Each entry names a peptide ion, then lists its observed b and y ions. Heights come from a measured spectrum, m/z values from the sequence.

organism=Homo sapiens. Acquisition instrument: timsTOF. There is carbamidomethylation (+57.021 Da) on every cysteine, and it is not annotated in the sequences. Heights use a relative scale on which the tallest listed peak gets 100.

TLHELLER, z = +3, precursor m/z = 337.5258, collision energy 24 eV
304.162   66.2 (y2)
352.198   72.3 (b3)
398.719   48.0 (y6++)
417.246   75.0 (y3)
455.261   100.0 (y7++)
481.241   79.1 (b4)
530.330   81.7 (y4)
594.325   40.6 (b5)
659.372   63.5 (y5)
796.431   72.3 (y6)

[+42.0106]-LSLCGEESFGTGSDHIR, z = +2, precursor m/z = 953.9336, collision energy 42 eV
356.218   61.7 (b3)
425.262   52.2 (y3)
516.249   66.9 (b4)
540.289   76.5 (y4)
573.270   47.8 (b5)
627.321   83.5 (y5)
684.342   77.4 (y6)
702.313   66.9 (b6)
785.390   40.0 (y7)
831.355   100.0 (b7)
842.411   32.2 (y8)
989.480   53.9 (y9)
1065.456   60.0 (b9)
1076.512   46.1 (y10)
1205.555   80.9 (y11)
1223.525   37.4 (b11)
1334.597   40.0 (y12)
1391.619   85.2 (y13)
1551.649   33.9 (y14)
1664.733   46.1 (y15)

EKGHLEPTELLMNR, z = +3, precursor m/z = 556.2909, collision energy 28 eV
267.147   34.6 (y4++)
289.162   32.5 (y2)
347.680   32.2 (b6++)
396.206   43.2 (b7++)
420.202   56.1 (y3)
446.730   26.4 (b8++)
452.225   11.8 (b4)
487.260   44.7 (y8++)
511.251   26.1 (b9++)
533.286   100.0 (y4)
565.309   37.1 (b5)
567.793   28.6 (b10++)
646.370   33.9 (y5)
694.352   21.8 (b6)
705.364   52.5 (y12++)
769.411   17.1 (y13++)
775.413   43.6 (y6)
876.461   31.4 (y7)
892.452   22.5 (b8)
973.514   33.2 (y8)
1021.495   10.7 (b9)
1134.579   22.1 (b10)
1215.640   18.9 (y10)
1247.663   45.7 (b11)

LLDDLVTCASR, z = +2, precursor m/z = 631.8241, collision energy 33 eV
227.175   12.7 (b2)
262.151   13.1 (y2)
333.188   15.1 (y3)
342.202   5.1 (b3)
457.229   41.1 (b4)
493.219   10.7 (y4)
570.313   3.9 (b5)
594.266   100.0 (y5)
669.382   9.5 (b6)
693.335   37.0 (y6)
806.419   14.0 (y7)
921.446   8.8 (y8)
1001.497   2.9 (b9)
1036.473   54.2 (y9)
1149.557   6.6 (y10)

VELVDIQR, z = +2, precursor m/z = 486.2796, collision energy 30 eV
229.118   27.4 (b2)
342.202   36.5 (b3)
416.262   35.4 (y3)
531.289   24.1 (y4)
630.357   17.5 (y5)
743.441   100.0 (y6)
872.484   18.2 (y7)

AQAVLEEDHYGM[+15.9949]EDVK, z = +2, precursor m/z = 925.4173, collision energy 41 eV
271.140   100.0 (b3)
370.208   32.7 (b4)
694.308   60.1 (y6)
857.371   68.0 (y7)
994.430   34.0 (y8)
1109.457   73.9 (y9)
1156.527   27.4 (b10)
1213.548   30.1 (b11)
1238.499   43.8 (y10)
1367.542   21.6 (y11)
1489.626   21.6 (b13)

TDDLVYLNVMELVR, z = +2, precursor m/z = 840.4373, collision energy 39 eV
332.109   70.5 (b3)
445.193   32.9 (b4)
544.261   100.0 (b5)
647.354   20.8 (y5)
707.325   45.6 (b6)
746.423   48.3 (y6)
860.466   52.3 (y7)
973.550   31.5 (y8)
1136.613   83.9 (y9)
1164.561   49.0 (b10)
1235.682   22.1 (y10)
1505.756   28.2 (b13)